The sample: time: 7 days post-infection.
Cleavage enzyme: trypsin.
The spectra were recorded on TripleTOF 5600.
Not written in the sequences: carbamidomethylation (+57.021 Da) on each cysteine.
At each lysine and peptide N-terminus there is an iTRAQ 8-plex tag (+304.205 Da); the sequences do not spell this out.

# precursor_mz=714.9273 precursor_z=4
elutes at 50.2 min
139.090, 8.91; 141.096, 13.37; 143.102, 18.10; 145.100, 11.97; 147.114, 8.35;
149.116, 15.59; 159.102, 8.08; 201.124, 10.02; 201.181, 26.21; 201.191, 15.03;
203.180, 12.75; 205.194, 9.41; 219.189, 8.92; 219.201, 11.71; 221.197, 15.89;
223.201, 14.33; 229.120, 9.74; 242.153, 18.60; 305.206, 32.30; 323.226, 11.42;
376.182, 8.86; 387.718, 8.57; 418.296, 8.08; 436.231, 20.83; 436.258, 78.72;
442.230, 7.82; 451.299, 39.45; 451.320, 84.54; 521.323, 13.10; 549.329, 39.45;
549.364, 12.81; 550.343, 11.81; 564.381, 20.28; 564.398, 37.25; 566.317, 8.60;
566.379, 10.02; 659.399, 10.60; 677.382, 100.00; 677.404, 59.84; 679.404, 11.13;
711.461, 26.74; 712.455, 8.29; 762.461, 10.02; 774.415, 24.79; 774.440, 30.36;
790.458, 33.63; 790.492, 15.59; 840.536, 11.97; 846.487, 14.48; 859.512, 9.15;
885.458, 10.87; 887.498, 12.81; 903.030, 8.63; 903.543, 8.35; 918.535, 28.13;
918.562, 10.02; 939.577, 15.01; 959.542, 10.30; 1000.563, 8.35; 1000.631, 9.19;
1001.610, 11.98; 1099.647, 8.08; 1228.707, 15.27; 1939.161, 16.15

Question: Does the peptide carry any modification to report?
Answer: The answer is no.

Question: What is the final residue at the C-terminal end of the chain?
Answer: K, that is, lysine.

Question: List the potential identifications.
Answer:
  MLQIQPEKDIIVEFIK (confidence 99%)

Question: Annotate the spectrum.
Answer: [(436.258, "b1"), (451.320, "y1"), (549.329, "b2"), (564.398, "y2"), (659.399, "int PEK"), (677.382, "int EKD"), (677.404, "b3"), (711.461, "y3"), (790.458, "int EKDI"), (790.492, "b4"), (846.487, "b9++"), (903.030, "b10++"), (918.535, "b5"), (939.577, "y5"), (1939.161, "y11")]